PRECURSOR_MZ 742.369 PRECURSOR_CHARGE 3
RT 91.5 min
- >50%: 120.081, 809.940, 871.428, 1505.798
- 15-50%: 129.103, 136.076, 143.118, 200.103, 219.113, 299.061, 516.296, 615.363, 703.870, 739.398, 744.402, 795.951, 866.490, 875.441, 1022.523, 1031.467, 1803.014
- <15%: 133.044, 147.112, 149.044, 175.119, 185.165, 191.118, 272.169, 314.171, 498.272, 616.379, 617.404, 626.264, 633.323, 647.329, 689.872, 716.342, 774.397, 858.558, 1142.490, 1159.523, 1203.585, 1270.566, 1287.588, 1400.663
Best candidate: KNPNFDIC[Carbamidomethyl]TLFMEVMLPR
Match confidence: probable
Calculated monoisotopic mass: 2224.0843 Da
Cleavages seen: 8 of 17
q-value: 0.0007
Protein's organism: Homo sapiens
Precursor neutral mass: 2224.085 Da
Order not shown by the fragments: K1-D6, I7-L10, M15-L16
Peak assignments: 175.119 (y1) | 272.169 (y2) | 516.296 (y4) | 615.363 (y5) | 744.402 (y6) | 875.441 (y7) | 1022.523 (y8) | 716.342 (b6) | 1203.585 (b10) | 219.113 (b4-17^2) | 120.081 (immonium F) | 133.044 (immonium C(cam))

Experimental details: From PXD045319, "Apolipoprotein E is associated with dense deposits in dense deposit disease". The sample was taken from Homo sapiens. Conditions of this sample: material: laser-microdissected glomeruli (FFPE kidney biopsy). Proteins were subjected to digestion with trypsin.